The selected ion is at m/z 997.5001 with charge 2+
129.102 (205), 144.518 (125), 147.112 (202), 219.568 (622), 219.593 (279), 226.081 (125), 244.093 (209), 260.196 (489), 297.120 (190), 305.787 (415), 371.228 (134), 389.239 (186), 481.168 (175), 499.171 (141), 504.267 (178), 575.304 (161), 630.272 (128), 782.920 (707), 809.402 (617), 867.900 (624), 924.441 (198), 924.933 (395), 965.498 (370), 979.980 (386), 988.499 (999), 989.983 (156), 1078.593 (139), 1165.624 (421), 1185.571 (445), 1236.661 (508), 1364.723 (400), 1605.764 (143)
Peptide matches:
1. ENADSLQASLRPHADELK [99%]
Modified residues: none | Formula: C83H136N26O31 | Monoisotopic mass: 1992.9865 Da | Matched intensity: 76% | Cleavages seen: 13 of 17 | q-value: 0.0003 | Protein: Apolipoprotein A-IV (APOA4, P06727) | Location: 170-187 | Species: Homo sapiens | Order taken from the database: E1-N2, A3-D4, S5-L6, P12-H13
Fragment annotation: 147.112 [y1]; 260.196 [y2]; 389.239 [y3]; 504.267 [y4]; 575.304 [y5]; 809.402 [y7]; 965.498 [y8]; 1078.593 [y9]; 1165.624 [y10]; 1236.661 [y11]; 1364.723 [y12]; 782.920 [y14++]; 244.093 [b2]; 630.272 [b6]; 1185.571 [b11]; 1605.764 [b15]; 867.900 [b16++]; 924.441 [b17++]; 129.102 [y1-H2O]; 371.228 [y3-H2O]; 226.081 [b2-H2O]; 297.120 [b3-H2O]; 499.171 [b5-H2O]; 988.499 [precursor-H2O++]

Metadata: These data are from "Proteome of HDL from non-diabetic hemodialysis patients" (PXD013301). The sample was prepared from Homo sapiens. Protein cleavage by trypsin. These spectra were measured on Q Exactive.